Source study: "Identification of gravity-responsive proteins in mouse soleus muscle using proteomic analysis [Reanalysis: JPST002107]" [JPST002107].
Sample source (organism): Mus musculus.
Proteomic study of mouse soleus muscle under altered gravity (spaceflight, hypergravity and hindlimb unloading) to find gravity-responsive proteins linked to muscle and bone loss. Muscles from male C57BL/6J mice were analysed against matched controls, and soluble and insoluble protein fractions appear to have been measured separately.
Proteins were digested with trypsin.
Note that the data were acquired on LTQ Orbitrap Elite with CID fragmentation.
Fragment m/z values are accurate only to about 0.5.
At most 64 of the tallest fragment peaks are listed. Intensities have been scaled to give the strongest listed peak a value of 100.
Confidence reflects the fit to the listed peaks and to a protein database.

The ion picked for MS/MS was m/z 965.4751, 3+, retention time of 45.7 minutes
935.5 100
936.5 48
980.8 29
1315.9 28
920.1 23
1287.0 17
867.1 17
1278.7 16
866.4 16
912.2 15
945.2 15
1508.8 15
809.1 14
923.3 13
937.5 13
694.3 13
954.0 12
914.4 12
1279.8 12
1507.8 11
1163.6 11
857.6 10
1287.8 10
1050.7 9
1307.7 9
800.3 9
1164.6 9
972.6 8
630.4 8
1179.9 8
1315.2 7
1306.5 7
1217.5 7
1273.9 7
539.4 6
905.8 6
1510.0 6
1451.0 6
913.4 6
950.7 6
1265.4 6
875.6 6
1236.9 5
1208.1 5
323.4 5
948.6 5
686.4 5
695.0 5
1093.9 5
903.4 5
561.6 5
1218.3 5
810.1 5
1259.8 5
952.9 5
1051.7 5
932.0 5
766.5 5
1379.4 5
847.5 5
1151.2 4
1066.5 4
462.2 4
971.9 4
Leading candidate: HK[+57.0215]TDLNHENLKGGDDLDPNYVLSSR - 0.25; else [+57.0215]-HKTDLNHENLKGGDDLDPNYVLSSR - 0.25; else H[+57.0215]KTDLNHENLKGGDDLDPNYVLSSR - 0.20; else HKTDLNH[+57.0215]ENLKGGDDLDPNYVLSSR - 0.10; else none of these - 0.20
Neutral mass: 2893.403 Da
Peak annotations for the first candidate:
* 323.4 = b2+
* 462.2 = y4+
* 539.4 = b4+
* 630.4 = b10++
* 694.3 = b11++
* 766.5 = b6+
* 809.1 = b14++
* 857.6 = b15-H2O++
* 866.4 = b15++
* 903.4 = b7+
* 920.1 = y24+++
* 923.3 = b16++ or y17-H2O++
* 932.0 = y17++
* 935.5 = y8+
* 936.5 = y8+ isotope
* 980.8 = b17++
* 1050.7 = y9+
* 1051.7 = y9+ isotope
* 1163.6 = y10+
* 1164.6 = y10+ isotope
* 1208.1 = b21-H2O++
* 1259.8 = b10+
* 1273.9 = b22++
* 1278.7 = y11+
* 1279.8 = y11+ isotope
* 1287.0 = y23++
* 1379.4 = y24++
* 1507.8 = y14+